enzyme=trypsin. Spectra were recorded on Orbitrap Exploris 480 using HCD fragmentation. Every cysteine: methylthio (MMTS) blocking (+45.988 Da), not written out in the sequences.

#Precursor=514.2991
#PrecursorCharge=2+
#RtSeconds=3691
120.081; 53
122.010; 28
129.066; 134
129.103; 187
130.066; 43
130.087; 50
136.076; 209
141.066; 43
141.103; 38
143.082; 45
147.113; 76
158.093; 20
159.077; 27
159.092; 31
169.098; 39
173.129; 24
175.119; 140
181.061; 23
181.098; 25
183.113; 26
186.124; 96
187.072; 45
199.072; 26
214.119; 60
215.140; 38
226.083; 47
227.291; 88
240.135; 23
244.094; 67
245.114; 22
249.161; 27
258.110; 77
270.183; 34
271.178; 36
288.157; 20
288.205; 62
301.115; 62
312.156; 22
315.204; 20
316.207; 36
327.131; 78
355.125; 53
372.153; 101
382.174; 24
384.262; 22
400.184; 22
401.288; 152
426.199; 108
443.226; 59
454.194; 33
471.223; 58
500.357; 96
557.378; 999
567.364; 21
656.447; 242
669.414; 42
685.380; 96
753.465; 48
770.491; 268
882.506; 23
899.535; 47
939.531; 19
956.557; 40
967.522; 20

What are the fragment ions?
557.38 y4
770.49 y6
656.45 y5
401.29 y3
175.12 y1
129.07 b2
372.15 b4
186.12 internal NV-CO
258.11 b3
244.09 internal EN
288.21 y2
301.12 internal GEN
214.12 internal NV
443.23 a5
471.22 b5
355.13 b4-NH3
753.47 y6-NH3
226.08 internal EN-H2O
899.54 y7
187.07 internal GE
956.56 y8
271.18 y2-NH3
454.19 b5-NH3
159.08 internal GE-CO
882.51 y7-NH3
400.18 internal GENV
384.26 y3-NH3
158.09 y1-NH3
939.53 y8-NH3

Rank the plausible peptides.
AGENVRIIR
Posterior probability: 0.90

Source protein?
COP1-interacting protein 7 (CIP7, O80386), residues 528 to 536; it is shared, with other genes numbering 3.